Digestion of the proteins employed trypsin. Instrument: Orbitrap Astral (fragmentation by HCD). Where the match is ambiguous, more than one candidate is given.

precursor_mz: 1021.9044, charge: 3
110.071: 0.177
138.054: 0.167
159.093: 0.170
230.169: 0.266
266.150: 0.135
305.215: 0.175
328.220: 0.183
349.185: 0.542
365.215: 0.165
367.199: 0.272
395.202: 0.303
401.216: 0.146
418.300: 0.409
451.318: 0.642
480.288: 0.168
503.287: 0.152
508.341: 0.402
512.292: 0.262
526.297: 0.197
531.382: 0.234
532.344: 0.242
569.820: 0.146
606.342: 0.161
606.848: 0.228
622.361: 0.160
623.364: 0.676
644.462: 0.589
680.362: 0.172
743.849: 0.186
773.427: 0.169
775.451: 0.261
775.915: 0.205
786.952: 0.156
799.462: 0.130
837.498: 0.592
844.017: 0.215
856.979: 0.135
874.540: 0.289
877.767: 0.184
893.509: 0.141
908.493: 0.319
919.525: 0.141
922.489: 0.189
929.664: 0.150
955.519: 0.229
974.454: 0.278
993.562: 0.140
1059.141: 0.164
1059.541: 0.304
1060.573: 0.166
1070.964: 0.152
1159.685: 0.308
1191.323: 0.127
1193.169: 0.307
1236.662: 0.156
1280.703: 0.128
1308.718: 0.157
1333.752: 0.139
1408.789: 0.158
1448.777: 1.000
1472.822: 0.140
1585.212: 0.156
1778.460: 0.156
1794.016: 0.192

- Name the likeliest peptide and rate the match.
  * (tmtpro)-LLLQC(cam)QVSSDPPATIIWTLN(deam)GK(tmtpro), 99%

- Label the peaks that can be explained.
  451.318 (y1); 508.341 (y2); 623.364 (y3); 837.498 (y5); 512.292 (y6(2+)); 418.300 (b1); 531.382 (b2); 644.462 (b3); 1159.685 (b7); 1333.752 (b9); 1448.777 (b10); 606.342 (y3-NH3); 503.287 (y6-H2O(2+)); 799.462 (y12-H2O(2+)); 856.979 (y13-H2O(2+)); 993.562 (y16-H2O(2+)); 266.150 (int. PPA); 328.220 (int. TII); 367.199 (int. PPAT); 401.216 (int. IWT); 159.093 (immonium W); 305.215 (cleaved tag)